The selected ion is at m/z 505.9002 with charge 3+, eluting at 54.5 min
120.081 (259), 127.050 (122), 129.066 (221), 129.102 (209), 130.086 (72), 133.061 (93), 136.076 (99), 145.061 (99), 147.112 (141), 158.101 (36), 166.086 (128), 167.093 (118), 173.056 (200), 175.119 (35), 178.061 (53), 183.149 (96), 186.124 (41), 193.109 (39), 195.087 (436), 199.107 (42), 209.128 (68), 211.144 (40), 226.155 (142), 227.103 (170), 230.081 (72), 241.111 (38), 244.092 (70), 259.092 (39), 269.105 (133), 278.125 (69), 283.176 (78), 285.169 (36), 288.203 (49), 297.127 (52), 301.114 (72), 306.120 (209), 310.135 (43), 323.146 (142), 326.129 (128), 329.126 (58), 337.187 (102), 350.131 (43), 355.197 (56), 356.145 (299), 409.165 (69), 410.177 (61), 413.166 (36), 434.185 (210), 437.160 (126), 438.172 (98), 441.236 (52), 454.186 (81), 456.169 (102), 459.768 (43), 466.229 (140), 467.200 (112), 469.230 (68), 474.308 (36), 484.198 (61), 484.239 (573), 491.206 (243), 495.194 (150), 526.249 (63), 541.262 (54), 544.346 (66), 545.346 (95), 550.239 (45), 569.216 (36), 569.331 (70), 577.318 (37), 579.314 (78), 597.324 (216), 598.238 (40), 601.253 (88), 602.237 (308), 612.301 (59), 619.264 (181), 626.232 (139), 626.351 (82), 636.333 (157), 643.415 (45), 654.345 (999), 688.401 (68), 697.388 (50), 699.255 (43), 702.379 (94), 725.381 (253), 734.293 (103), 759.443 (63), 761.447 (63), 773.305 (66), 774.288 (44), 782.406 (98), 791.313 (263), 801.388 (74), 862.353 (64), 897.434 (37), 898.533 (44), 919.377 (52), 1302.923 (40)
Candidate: KPEEIGAGDQGHMF (99%)
Modified residues: none; Intensity explained: 67%; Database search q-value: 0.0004; Observed mass: 1514.679 Da; Cleavage: one end was not made by the enzyme
Fragment ions: 120.081 is immonium F; 129.066 is internal GA; 145.061 is internal GD-CO; 166.086 is y1; 167.093 is internal GH-CO; 173.056 is internal GD; 195.087 is internal GH; 199.107 is internal PE-CO; 209.128 is b2-NH3; 226.155 is b2; 227.103 is internal PE; 241.111 is internal HM-CO; 244.092 is internal DQ; 259.092 is internal EE; 269.105 is internal HM; 297.127 is y2; 301.114 is internal GDQ; 310.135 is y5++; 323.146 is internal QGH; 326.129 is internal GHM; 337.187 is b3-H2O; 355.197 is b3; 356.145 is internal PEE; 434.185 is y3; 438.172 is internal DQGH; 454.186 is internal QGHM; 466.229 is b4-H2O; 469.230 is internal PEEI; 484.239 is b4; 491.206 is y4; 526.249 is internal PEEIG; 569.331 is a5; 579.314 is b5-H2O; 597.324 is b5; 602.237 is y5-NH3; 619.264 is y5; 626.351 is a6; 636.333 is b6-H2O; 654.345 is b6; 697.388 is a7; 725.381 is b7; 734.293 is y6; 773.305 is y7-H2O; 774.288 is y7-NH3; 782.406 is b8; 791.313 is y7; 862.353 is y8; 897.434 is b9; 919.377 is y9

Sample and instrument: Organism of origin: Marchantia polymorpha. The digest was prepared with trypsin. The fragmentation method was HCD, and the measurements were made on Orbitrap Exploris 480.